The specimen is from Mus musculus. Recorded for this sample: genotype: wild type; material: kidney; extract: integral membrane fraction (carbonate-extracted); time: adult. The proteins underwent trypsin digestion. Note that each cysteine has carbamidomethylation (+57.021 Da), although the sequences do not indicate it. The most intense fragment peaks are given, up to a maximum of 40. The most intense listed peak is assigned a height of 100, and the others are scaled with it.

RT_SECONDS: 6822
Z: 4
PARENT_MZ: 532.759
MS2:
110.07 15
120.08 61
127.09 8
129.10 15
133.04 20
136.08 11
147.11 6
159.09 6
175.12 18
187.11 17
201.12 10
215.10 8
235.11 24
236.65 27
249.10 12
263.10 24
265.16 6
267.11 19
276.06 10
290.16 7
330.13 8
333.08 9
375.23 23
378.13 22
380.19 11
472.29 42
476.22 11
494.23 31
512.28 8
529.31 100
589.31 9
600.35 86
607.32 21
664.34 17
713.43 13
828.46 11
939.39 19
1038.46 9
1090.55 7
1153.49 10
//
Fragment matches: 175.12 (y1) | 375.23 (y3) | 472.29 (y4) | 236.65 (y4^2+) | 529.31 (y5) | 265.16 (y5^2+) | 600.35 (y6) | 713.43 (y7) | 828.46 (y8) | 1090.55 (y10) | 267.11 (b2) | 380.19 (b3) | 494.23 (b4) | 607.32 (b5) | 664.34 (b6) | 939.39 (b8) | 1038.46 (b9) | 1153.49 (b10) | 512.28 (y5-17) | 249.10 (b2-18) | 476.22 (b4-18) | 589.31 (b5-18) | 187.11 (internal DV-28) | 201.12 (internal SI) | 215.10 (internal DV) | 235.11 (internal DF-28) | 263.10 (internal DF) | 276.06 (internal CD) | 330.13 (internal DVD) | 333.08 (internal GCD) | 378.13 (internal DFD) | 110.07 (immonium H) | 120.08 (immonium F) | 133.04 (immonium C(cam))
Candidate: EHINLGCDVDFDIAGPSIR [99%]
Mods: only the fixed ones; Formula: C91H142N26O31S; Cleavages seen: 15 of 18; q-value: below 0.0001; Protein: Non-selective voltage-gated ion channel VDAC1 (Vdac1, Q60932); Residues: 134-152; Species: Mus musculus; Order not fixed by the main ion series: E1-H2, C7-D8, S17-I18